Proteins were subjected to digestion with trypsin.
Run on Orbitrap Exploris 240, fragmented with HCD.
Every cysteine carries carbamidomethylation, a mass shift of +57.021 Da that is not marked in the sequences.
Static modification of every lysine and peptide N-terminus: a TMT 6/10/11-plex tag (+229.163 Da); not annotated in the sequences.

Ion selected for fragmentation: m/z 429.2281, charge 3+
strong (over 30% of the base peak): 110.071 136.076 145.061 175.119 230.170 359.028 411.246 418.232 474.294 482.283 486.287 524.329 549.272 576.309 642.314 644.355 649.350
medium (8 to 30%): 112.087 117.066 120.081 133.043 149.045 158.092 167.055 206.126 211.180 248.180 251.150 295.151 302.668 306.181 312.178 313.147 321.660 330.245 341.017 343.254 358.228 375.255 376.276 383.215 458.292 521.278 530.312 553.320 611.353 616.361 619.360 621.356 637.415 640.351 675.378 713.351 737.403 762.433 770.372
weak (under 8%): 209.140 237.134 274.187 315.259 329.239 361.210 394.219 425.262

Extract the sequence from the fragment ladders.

The neutral mass is 1284.662 Da for the 3+ precursor at m/z 429.2281.

In the y series, reading runs from the C-terminus and begins at water plus a proton (19.018):
y1 175.119: +156.101 = R
y2 312.178: +137.059 = H
y3 383.215: +71.037 = A
y5 553.320: +170.105 = perhaps A + V, or G + L/I (order unknown)
y6 640.351: +87.031 = S
y7 737.403: +97.052 = P
Remaining mass between the last y ion and MH+: 548.27 = a gap that this step does not resolve

b series (read from the N-terminus; start 1.007, a proton):
b1 361.210: +360.203 = M with the terminal +229.16
b2 418.232: +57.022 = G
b3 549.272: +131.040 = M

These singly charged ions give only part of the sequence: MGMPS<gap 170.105>AHR.

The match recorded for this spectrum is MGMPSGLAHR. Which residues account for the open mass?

170.105 = GL (calculated 170.106)
Calculated mass 1284.663 Da; observed 1284.662 Da.

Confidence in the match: confident, 99%
Interpreted peaks:
y1 +R 175.119
y2 +H 312.178
y3 +A 383.215
y5 +GL 553.320
y6 +S 640.351
y7 +P 737.403
b1 +M 361.210
b2 +G 418.232
b3 +M 549.272
y1-NH3 158.092
y2-NH3 295.151
a3 521.278
imm. H 110.071
imm. R-NH3 112.087
whole tag 230.170